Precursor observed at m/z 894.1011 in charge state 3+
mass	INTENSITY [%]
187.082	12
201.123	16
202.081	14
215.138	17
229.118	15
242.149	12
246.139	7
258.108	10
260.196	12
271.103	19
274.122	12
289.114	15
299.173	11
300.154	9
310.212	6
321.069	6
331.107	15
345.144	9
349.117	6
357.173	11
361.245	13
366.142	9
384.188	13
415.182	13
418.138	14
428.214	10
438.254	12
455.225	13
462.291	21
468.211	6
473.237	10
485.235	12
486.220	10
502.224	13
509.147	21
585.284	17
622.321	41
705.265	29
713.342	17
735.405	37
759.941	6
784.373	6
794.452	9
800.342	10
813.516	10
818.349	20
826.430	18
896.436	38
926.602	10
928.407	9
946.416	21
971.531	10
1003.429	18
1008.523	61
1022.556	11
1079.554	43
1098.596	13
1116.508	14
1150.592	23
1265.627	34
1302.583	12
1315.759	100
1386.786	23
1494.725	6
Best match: STC[Carbamidomethyl]C[Carbamidomethyl]PVLQGLADLDAALC[Carbamidomethyl]LC[Carbamidomethyl]TTIK
Probability correct: 0.99
PTMs: carbamidomethylation on C3, carbamidomethylation on C4, carbamidomethylation on C18 and carbamidomethylation on C20 | Elemental formula: C111H190N30O38S4 | Monoisotopic mass: 2679.2740 Da | Precursor mass error: +2.8 ppm | Backbone bonds with an ion: 17 of 23 | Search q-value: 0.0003 | Source protein: (wild Malaysian banana) hypothetical protein (GSMUA_150830.1, A0A804JCM9) | Location: 202-225 | Precursor neutral mass: 2679.281 Da
Fragment annotation:
y8 1008.523
y9 1079.554
y5 622.321
y6 735.405
y11 1265.627
b6 705.265
y10 1150.592
b8 946.416
y4 462.291
b4 509.147
b7 818.349
b9 1003.429
internal TI 215.138
internal DL-CO 201.123
internal DL 229.118
b3-H2O 331.107
b10 1116.508
y3 361.245
internal ADLD 415.182
b12 1302.583
y2 260.196
internal LQ 242.149
internal LC[Carbamidomethyl] 274.122
internal LQG 299.173
internal GLAD 357.173
b7-H2O 800.342
internal DAA 258.108
internal LAD 300.154
b8-H2O 928.407
internal C[Carbamidomethyl]C[Carbamidomethyl] 321.069
internal PVL 310.212
b3 349.117

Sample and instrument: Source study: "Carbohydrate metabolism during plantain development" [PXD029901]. The analysed material came from Musa AAB Group. Fruit pulp proteomes of two plantain banana cultivars were followed from bunch emergence to maturity to study starch and sugar synthesis and breakdown. Five plants per cultivar were sampled repeatedly, one fruit per plant, at successive weeks after bunch emergence (6 to 12 weeks analysed by proteomics), combined with metabolite quantification and flux modelling. The sample: material: fruit pulp; extract: phenol extraction, ammonium acetate precipitation, tryptic digest. enzyme=trypsin. Note that the instrument was Q Exactive.